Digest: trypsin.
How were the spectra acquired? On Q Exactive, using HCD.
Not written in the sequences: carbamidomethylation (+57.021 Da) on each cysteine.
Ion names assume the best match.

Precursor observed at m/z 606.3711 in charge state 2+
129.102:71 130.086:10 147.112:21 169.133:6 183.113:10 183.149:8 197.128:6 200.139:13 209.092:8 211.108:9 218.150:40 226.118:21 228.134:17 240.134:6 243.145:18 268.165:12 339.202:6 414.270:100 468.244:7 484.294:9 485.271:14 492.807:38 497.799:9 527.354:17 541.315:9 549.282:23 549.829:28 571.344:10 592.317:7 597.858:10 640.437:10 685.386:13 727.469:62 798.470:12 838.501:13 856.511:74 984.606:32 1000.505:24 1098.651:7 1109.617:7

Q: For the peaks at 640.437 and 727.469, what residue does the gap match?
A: The interval measures 87.032 and matches serine (S), residue mass 87.032.

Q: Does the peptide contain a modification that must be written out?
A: No.

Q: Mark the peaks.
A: y1 (147.112) | y2 (218.150) | y4 (414.270) | y5 (527.354) | y6 (640.437) | y7 (727.469) | y8 (856.511) | y9 (984.606) | y9^2+ (492.807) | y10 (1098.651) | y10^2+ (549.829) | b2 (228.134) | b4 (485.271) | b6 (685.386) | b7 (798.470) | b9^2+ (497.799) | y1-H2O (129.102) | y1-NH3 (130.086) | y8-H2O (838.501) | y9-NH3^2+ (484.294) | y10-NH3^2+ (541.315) | b2-NH3 (211.108) | b3-NH3 (339.202) | b4-NH3 (468.244) | a2 (200.139) | p-NH3^2+ (597.858) | internal-PV-CO (169.133) | internal-PV (197.128) | internal-NK (243.145) | internal-PVA (268.165)

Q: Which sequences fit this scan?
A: INKESLLPVAK, probability 0.99

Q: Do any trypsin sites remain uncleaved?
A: The number of missed sites is 1: after K3.

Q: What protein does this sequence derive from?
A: UTP--glucose-1-phosphate uridylyltransferase (UGP2, Q16851), residues 196 to 206.